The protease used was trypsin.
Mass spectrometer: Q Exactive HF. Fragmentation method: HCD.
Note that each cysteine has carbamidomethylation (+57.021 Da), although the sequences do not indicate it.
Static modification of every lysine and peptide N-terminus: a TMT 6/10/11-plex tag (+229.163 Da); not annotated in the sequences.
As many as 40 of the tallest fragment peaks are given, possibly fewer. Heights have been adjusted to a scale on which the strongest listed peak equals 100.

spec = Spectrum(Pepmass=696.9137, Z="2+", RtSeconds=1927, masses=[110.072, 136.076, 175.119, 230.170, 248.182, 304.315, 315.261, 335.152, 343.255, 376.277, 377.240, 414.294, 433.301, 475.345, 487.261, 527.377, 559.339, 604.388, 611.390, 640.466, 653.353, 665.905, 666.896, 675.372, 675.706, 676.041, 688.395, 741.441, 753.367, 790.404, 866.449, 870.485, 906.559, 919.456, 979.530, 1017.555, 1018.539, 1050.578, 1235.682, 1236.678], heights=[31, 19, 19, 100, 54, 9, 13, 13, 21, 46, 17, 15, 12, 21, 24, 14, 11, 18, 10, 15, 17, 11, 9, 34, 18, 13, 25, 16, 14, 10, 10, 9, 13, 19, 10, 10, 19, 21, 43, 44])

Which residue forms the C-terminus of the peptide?
Arginine, i.e. R.

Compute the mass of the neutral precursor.
Result 1391.813 Da; calc: (m/z − 1.00728) × 2.

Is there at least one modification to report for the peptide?
Nope.

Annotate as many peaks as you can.
y1 +R	175.119
y5	487.261
y7 +HE	753.367
y8 +L	866.449
y9 +L	979.530
y10 +A	1050.578
b1 +L	343.255
b2 +A	414.294
b3 +L	527.377
b4 +L	640.466
b6 +HE	906.559
a1	315.261
parent-NH3^2	688.395
immonium H	110.072
tag ion	230.170

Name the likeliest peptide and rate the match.
LALLHEGTGPR (confidence 99%)
Probable second peptide in the scan: FFEHEVK (2+, m/z 697.40): y1 376.277, y2 475.345, y3 604.388, b3 653.353, y5 870.485, b5 919.456, y6 1017.555